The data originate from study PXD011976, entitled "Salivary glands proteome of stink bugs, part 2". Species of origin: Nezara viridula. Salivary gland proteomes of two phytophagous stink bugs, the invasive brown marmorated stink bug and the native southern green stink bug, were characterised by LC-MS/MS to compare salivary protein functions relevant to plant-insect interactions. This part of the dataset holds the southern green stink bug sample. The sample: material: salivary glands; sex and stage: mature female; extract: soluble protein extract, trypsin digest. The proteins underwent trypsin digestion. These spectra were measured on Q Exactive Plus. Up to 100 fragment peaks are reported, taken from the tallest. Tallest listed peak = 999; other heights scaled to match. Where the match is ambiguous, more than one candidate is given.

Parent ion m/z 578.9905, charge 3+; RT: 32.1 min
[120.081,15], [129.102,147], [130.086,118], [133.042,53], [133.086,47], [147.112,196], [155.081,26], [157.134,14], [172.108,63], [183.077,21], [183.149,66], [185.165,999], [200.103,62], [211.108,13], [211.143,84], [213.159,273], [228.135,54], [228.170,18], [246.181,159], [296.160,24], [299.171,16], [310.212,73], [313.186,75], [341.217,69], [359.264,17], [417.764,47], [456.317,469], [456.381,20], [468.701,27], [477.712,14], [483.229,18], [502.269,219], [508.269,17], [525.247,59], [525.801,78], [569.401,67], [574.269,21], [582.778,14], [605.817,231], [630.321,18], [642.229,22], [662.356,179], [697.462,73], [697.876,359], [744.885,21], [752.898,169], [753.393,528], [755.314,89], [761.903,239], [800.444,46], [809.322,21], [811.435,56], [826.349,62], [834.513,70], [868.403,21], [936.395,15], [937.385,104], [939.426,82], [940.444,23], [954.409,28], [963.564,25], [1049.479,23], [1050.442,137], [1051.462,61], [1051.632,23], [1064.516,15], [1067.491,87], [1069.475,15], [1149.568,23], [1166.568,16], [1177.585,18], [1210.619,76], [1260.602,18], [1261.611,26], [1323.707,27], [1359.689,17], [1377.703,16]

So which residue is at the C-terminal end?
It is lysine (K).

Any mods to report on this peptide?
Yes (carbamidomethylation on C6).

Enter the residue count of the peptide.
15 residues long.

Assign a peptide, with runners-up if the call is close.
#1 LVQALC(+57.02)SEHQIPLVK 0.99

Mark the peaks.
185.165 a2
753.393 y13-NH3++
456.317 y4
697.876 y12++
213.159 b2
761.903 y13++
605.817 y10++
147.112 y1
662.356 y11++
752.898 y13-H2O++
246.181 y2
129.102 y1-H2O
130.086 y1-NH3
211.143 internal IP
525.801 y9++
1210.619 y10
313.186 internal QAL
310.212 internal PLV
697.462 y6
834.513 y7
341.217 b3
569.401 y5
183.149 internal IP-CO
172.108 internal QA-CO
200.103 internal QA
811.435 y14++
228.135 internal VQ
133.042 immonium C(cam)
417.764 y7++
1323.707 y11
963.564 y8
228.170 y2-H2O
359.264 y3
508.269 y13+++
1377.703 y12-NH3
1166.568 b10
299.171 internal VQA